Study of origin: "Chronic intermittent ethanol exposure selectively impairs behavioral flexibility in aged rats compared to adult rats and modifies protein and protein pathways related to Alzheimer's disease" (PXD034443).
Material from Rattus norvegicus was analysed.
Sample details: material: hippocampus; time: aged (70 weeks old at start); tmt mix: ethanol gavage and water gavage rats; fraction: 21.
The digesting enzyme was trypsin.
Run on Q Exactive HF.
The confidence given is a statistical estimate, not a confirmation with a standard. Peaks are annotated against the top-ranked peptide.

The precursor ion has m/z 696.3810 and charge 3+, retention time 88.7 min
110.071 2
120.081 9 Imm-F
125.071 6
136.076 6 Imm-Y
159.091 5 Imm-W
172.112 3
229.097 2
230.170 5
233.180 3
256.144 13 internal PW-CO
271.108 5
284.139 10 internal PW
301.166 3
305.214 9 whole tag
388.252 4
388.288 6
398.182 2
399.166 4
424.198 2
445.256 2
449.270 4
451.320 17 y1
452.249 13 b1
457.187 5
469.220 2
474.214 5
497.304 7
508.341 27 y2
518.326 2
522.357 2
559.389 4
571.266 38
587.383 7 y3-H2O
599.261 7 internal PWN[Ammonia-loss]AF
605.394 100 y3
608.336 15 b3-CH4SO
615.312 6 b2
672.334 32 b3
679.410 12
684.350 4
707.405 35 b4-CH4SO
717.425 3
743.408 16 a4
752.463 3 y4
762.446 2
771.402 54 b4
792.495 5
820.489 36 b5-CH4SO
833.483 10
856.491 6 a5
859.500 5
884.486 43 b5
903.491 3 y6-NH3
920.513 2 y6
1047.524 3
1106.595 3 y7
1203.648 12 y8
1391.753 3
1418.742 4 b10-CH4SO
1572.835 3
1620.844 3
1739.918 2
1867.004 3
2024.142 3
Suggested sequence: [TMTpro]-M[Oxidation]YGVLPWN[Ammonia-loss]AFPGK[TMTpro] - medium, 70% / none of these - very low, 30%
Neutral mass: 2086.121 Da